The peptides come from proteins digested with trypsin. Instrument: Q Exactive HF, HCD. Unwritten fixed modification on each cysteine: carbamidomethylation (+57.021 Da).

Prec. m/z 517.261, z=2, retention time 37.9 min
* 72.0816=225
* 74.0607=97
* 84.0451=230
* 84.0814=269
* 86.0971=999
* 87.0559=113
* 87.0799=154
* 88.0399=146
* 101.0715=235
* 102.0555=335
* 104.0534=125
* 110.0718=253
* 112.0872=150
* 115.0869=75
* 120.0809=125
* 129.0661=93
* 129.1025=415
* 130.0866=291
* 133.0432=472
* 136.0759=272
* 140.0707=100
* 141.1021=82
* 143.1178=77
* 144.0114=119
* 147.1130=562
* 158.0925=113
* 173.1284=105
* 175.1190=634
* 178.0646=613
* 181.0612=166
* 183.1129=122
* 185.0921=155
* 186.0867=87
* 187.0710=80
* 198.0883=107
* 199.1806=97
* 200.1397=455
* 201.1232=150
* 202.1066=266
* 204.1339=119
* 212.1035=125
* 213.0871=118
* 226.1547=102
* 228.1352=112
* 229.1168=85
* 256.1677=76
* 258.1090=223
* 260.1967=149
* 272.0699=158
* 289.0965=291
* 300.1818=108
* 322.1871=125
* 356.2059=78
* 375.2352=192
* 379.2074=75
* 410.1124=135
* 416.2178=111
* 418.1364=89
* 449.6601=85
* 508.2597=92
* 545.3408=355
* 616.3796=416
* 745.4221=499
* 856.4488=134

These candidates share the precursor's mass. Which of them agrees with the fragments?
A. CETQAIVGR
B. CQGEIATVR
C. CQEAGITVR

Final answer: C, CQEAGITVR.

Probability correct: 99%
Identified fragments: 72.0816 [imm V]; 74.0607 [imm T]; 84.0451 [imm E-H2O]; 86.0971 [imm L/I]; 101.0715 [imm Q]; 102.0555 [imm E]; 112.0872 [imm R-NH3]; 133.0432 [a1]; 158.0925 [y1-NH3]; 175.1190 [y1]; 258.1090 [int(EAG)]; 272.0699 [b2-NH3]; 289.0965 [b2]; 300.1818 [y6-NH3²⁺]; 375.2352 [y3]; 418.1364 [b3]; 545.3408 [y5]; 616.3796 [y6]; 745.4221 [y7]; 856.4488 [y8-NH3]